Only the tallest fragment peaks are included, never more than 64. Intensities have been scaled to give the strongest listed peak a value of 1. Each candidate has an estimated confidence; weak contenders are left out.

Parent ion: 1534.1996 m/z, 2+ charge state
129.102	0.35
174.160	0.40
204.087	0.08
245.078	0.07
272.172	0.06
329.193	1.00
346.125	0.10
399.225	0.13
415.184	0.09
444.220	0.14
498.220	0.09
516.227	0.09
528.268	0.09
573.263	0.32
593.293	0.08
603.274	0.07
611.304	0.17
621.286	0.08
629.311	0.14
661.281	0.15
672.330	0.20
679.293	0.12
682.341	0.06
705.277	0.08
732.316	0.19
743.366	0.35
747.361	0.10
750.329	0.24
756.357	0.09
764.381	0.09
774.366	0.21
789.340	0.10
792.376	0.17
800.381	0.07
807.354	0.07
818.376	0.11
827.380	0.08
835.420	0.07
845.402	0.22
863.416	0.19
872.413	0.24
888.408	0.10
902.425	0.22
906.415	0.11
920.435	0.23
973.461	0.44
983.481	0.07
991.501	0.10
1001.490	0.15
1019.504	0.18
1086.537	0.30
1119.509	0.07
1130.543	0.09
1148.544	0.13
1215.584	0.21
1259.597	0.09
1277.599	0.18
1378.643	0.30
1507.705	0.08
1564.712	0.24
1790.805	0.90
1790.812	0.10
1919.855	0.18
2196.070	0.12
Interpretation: LGLDETYAGVEEPEGEYELTEAVEDGPR
Assignment confidence: very high
Mods: none
Chemical formula: C132H199N31O53
Monoisotopic mass: 3066.3830 Da
Error: +0.6 ppm
Bonds covered: 22 of 27
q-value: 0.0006
Order not fixed by the main ion series: L1-D4, P13-E14, P27-R28
Interpreted peaks:
129.102	0.35 ?
174.160	0.40 ?
204.087	0.08 ?
245.078	0.07 internal DE
272.172	0.06 y2
329.193	1.00 y3
346.125	0.10 internal DET
399.225	0.13 b4
415.184	0.09 internal GLDE
444.220	0.14 y4
498.220	0.09 ?
516.227	0.09 ?
528.268	0.09 b5
573.263	0.32 y5
593.293	0.08 ?
603.274	0.07 ?
611.304	0.17 b6-H2O
621.286	0.08 ?
629.311	0.14 b6
661.281	0.15 ?
672.330	0.20 y6
679.293	0.12 ?
682.341	0.06 ?
705.277	0.08 internal PEGEYE
732.316	0.19 ?
743.366	0.35 y7
747.361	0.10 ?
750.329	0.24 ?
756.357	0.09 ?
764.381	0.09 a7
774.366	0.21 b7-H2O
789.340	0.10 ?
792.376	0.17 b7
800.381	0.07 ?
807.354	0.07 ?
818.376	0.11 ?
827.380	0.08 ?
835.420	0.07 a8
845.402	0.22 b8-H2O
863.416	0.19 b8
872.413	0.24 y8
888.408	0.10 ?
902.425	0.22 b9-H2O
906.415	0.11 ?
920.435	0.23 b9
973.461	0.44 y9
983.481	0.07 ?
991.501	0.10 ?
1001.490	0.15 b10-H2O
1019.504	0.18 b10
1086.537	0.30 y10
1119.509	0.07 ?
1130.543	0.09 b11-H2O
1148.544	0.13 b11
1215.584	0.21 y11
1259.597	0.09 ?
1277.599	0.18 b12
1378.643	0.30 y12
1507.705	0.08 y13
1564.712	0.24 y14
1790.805	0.90 y16
1790.812	0.10 ?
1919.855	0.18 y17
2196.070	0.12 ?

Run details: The sample was digested using trypsin.